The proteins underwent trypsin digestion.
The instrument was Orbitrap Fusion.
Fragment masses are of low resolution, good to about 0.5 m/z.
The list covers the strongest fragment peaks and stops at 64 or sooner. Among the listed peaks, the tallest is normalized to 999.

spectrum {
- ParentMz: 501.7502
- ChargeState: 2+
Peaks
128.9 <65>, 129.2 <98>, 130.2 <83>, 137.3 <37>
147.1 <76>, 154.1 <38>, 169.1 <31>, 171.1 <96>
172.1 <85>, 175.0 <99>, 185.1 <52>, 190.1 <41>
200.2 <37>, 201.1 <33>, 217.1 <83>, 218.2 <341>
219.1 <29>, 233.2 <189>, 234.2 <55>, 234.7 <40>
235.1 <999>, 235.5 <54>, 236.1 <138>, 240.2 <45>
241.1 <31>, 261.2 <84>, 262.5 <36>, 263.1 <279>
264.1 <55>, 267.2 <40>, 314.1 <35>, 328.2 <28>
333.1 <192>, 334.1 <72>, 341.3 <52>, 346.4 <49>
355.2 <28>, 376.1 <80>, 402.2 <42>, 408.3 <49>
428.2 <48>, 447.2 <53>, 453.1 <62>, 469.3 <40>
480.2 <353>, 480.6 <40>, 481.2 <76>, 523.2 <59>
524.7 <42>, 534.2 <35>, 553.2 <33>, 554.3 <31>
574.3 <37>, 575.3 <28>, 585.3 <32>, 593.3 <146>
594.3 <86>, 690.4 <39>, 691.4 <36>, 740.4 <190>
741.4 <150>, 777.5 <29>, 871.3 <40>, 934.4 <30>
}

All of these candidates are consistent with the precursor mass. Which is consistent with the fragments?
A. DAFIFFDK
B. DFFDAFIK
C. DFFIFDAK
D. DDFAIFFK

C - DFFIFDAK.

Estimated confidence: 0.99
Peak identities:
147.1  y1
200.2  y2-18
218.2  y2
235.1  a2
263.1  b2
333.1  y3
480.2  y4
523.2  b4
593.3  y5
740.4  y6